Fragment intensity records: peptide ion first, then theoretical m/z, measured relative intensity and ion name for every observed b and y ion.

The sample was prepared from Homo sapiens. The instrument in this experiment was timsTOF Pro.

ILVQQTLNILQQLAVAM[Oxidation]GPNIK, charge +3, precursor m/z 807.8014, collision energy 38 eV
260.197 423 y2
326.244 471 b3
374.240 365 y3
454.302 547 b4
471.293 495 y4
528.314 634 y5
582.361 485 b5
643.350 442 y12^2
675.349 567 y6
683.409 183 b6
746.387 447 y7
796.493 110 b7
813.456 461 y15^2
845.455 999 y8
910.536 341 b8
916.492 255 y9
984.551 327 y18^2
1023.620 432 b9
1029.576 370 y10
1136.704 523 b10
1157.635 221 y11
1264.762 240 b11
1285.693 48 y12

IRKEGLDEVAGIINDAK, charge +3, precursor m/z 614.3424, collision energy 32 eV
365.708 759 y7^2
447.220 672 y4
471.256 999 b8^2
520.790 845 b9^2
560.304 941 y5
584.352 577 b5
584.820 375 b11^2
641.362 739 b12^2
673.388 692 y6
697.436 615 b6
730.409 797 y7
801.446 692 y8
812.462 739 b7
900.515 768 y9
941.505 509 b8
1168.632 298 b11

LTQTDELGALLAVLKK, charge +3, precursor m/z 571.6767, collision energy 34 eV
388.292 626 y3
487.360 271 y4
558.397 632 y5
559.272 391 b5
685.916 999 y13^2
784.565 541 y7
855.603 138 y8
912.624 150 y9
929.457 126 b9
1025.708 325 y10

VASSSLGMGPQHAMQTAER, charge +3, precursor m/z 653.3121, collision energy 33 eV
375.199 353 y3
472.224 714 y8^2
476.246 481 y4
584.780 999 y10^2
602.314 646 b7
604.305 496 y5
613.291 616 y11^2
678.811 165 y12^2
707.322 961 y13^2
735.345 616 y6
763.864 871 y14^2
806.383 714 y7
807.380 646 y15^2
850.896 308 y16^2
894.412 526 y17^2
929.930 826 y18^2
943.441 533 y8
1168.553 654 y10
1225.574 473 y11

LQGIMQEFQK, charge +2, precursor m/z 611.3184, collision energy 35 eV
299.171 164 b3
422.240 156 y3
551.282 289 y4
679.341 343 y5
810.381 765 y6
923.466 515 y7
980.487 999 y8
1108.546 140 y9

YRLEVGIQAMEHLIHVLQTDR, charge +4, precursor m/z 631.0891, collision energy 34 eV
434.735 484 y7^2
519.252 223 y4
547.819 569 y9^2
562.298 755 b4
632.336 919 y5
661.367 340 b5
680.870 510 y11^2
714.359 414 b12^2
718.388 999 b6
731.405 606 y6
746.390 340 y12^2
781.909 452 y13^2
827.443 850 b14^2
831.472 441 b7
845.938 632 y14^2
868.464 606 y7
895.972 282 b15^2
930.991 383 y16^2
959.531 414 b8
981.548 303 y8
1030.568 234 b9
1094.632 324 y9
1231.691 324 y10

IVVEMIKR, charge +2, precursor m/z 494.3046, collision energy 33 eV
213.160 190 b2
416.298 299 y3
547.338 408 y4
676.381 999 y5
775.449 992 y6
874.518 507 y7

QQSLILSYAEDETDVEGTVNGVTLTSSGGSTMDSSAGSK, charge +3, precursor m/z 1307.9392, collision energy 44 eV
291.166 714 y3
570.325 516 b5
683.409 666 b6
736.830 999 y16^2
836.888 468 y18^2
933.504 301 b8
970.415 619 y10
971.955 71 y21^2
1027.436 380 y11
1050.989 666 y23^2
1084.458 579 y12
1115.511 674 y24^2
1171.490 579 y13
1222.558 888 y26^2
1248.611 444 b11
1359.569 246 y15
1573.701 151 y17

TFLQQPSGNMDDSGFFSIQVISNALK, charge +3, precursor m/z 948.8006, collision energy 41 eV
490.266 733 b4
532.309 638 y5
610.356 476 y11^2
618.325 733 b5
645.393 999 y6
744.461 628 y7
872.520 704 y8
985.604 894 y9
1072.636 638 y10
1114.039 828 y21^2
1334.568 333 b12

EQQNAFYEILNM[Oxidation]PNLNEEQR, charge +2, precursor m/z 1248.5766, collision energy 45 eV
432.220 999 y3
561.263 788 y4
675.306 777 y5
718.315 810 b6
881.379 932 b7
999.485 566 y8
1123.505 255 b9
1236.589 655 b10
1350.632 333 b11

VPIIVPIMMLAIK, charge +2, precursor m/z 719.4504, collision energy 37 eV
310.213 395 b3
423.297 826 b4
522.365 469 b5
575.359 206 y5
706.399 341 y6
732.502 251 b7
863.542 329 b8
916.536 999 y8
994.583 341 b9
1015.604 210 y9
1128.688 284 y10
1241.772 173 y11

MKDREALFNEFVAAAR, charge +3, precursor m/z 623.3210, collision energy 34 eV
366.179 993 b6^2
388.230 726 y4
487.299 366 y5
553.277 999 b9^2
617.798 401 b10^2
634.367 424 y6
747.397 569 y13^2
763.410 244 y7
804.910 389 y14^2
844.435 221 b7
877.453 215 y8
991.503 52 b8